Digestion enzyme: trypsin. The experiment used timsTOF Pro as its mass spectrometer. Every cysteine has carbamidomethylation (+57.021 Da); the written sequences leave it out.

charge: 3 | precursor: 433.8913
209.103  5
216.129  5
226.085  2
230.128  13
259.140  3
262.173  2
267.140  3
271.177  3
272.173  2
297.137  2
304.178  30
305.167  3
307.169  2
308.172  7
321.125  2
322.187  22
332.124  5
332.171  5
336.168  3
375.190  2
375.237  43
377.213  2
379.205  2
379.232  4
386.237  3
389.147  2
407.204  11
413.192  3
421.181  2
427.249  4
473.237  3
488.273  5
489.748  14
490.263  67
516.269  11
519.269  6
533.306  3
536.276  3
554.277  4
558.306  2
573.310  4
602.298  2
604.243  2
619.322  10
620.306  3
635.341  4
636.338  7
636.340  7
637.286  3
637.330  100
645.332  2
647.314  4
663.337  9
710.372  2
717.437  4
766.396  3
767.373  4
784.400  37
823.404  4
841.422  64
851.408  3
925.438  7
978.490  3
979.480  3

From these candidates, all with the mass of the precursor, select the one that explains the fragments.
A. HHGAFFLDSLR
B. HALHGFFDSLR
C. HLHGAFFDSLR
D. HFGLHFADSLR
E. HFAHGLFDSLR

(B)
The b and y ions that match come to 3 for A, 14 for B, 8 for C, 3 for D and 6 for E.

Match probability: 99%
Ion assignments: y(5) (637.330) | y(4) (490.263) | y(7) (841.422) | y(3) (375.237) | y(6) (784.400) | b(3)-H2O (304.178) | b(3) (322.187) | y(8)++ (489.748) | b(4)++ (230.128) | b(5) (516.269) | y(5)-H2O (619.322) | b(6) (663.337) | b(8) (925.438) | internal-LHG (308.172) | b(2) (209.103) | b(6)++ (332.171) | a(5) (488.273) | y(6)-NH3 (767.373) | y(7)-H2O (823.404) | a(6) (635.341) | b(10)-H2O++ (554.277) | y(6)-H2O (766.396) | y(8) (978.490) | y(4)-NH3 (473.237) | y(5)-NH3 (620.306) | y(2)-NH3 (271.177) | b(6)-H2O (645.332)